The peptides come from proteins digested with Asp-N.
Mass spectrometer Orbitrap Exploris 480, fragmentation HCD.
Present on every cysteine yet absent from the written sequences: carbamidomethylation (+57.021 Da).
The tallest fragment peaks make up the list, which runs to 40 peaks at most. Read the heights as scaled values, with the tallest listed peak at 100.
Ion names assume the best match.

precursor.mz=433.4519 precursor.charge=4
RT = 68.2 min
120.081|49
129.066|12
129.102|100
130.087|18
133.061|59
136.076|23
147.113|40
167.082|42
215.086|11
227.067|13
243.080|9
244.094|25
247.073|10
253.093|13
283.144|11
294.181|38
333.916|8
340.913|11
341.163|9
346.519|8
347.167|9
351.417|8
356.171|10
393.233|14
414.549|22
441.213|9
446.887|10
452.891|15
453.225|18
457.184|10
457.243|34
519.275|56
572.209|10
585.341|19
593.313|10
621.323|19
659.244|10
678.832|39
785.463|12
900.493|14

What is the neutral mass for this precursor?
Take the m/z, subtract 1.00728, multiply what remains by 4, and you get 1729.778 Da.

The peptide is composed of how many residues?
It has 14 residues.

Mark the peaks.
mz,ion
147.113,y1
294.181,y2
457.243,y3
585.341,y4
785.463,y6
393.233,y6^2+
900.493,y7
519.275,y8^2+
346.519,y8^3+
621.323,y10^2+
414.549,y10^3+
678.832,y11^2+
452.891,y11^3+
244.094,b2
129.102,y1-H2O
130.087,y1-NH3
227.067,b2-NH3
247.073,int(MD)
253.093,int(HD)
457.184,int(DGFH)
120.081,F immonium
136.076,Y immonium
453.225,y11^3+ iso1

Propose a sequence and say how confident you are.
DQMDGFHDSIKYFK
Match confidence: very strong, 99%
Not ruled out: none